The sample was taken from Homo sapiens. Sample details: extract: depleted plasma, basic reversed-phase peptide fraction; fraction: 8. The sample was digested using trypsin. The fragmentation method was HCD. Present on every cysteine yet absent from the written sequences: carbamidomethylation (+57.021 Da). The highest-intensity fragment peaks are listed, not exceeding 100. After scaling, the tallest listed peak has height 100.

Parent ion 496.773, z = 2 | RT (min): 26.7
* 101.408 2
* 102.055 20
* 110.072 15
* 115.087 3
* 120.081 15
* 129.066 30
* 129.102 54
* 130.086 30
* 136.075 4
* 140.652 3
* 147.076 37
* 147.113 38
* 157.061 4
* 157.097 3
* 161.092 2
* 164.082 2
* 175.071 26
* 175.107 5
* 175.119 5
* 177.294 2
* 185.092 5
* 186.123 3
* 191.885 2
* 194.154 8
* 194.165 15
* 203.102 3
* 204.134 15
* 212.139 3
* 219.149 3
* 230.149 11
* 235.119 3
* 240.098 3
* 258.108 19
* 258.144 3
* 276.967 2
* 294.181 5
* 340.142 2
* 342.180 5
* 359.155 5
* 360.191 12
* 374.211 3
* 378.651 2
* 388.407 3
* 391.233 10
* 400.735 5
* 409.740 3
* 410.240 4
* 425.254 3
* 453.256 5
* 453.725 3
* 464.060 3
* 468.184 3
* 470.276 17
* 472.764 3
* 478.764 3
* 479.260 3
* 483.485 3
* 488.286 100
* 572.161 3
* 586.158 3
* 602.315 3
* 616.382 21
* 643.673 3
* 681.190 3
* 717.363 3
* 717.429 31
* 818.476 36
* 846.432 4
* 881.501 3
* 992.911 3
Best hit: SSTTKPPFK
Conf.: secure, 99%
Molecular formula: C45H73N11O14
Calculated mass: 991.5338 Da
Protein: Histidine-rich glycoprotein (HRG, P04196)
Position in protein: 271-279
Taxon: Homo sapiens
Stretches of unproven order: none
Marked peaks: 120.081 = imm. F | 129.102 = y1-H2O | 130.086 = y1-NH3 | 147.076 = a2 | 147.113 = y1 | 157.061 = b2-H2O | 175.071 = b2 | 175.107 = int TT-CO | 185.092 = int TT-H2O | 203.102 = int TT | 212.139 = int TK-H2O | 230.149 = int TK | 258.108 = b3-H2O | 294.181 = y2 | 342.180 = int PPF | 359.155 = b4-H2O | 374.211 = y3-NH3 | 391.233 = y3 | 400.735 = y7-H2O²⁺ | 409.740 = y7²⁺ | 453.256 = y8²⁺ | 470.276 = y4-H2O | 488.286 = y4 | 602.315 = b6 | 616.382 = y5 | 717.429 = y6 | 818.476 = y7 | 846.432 = b8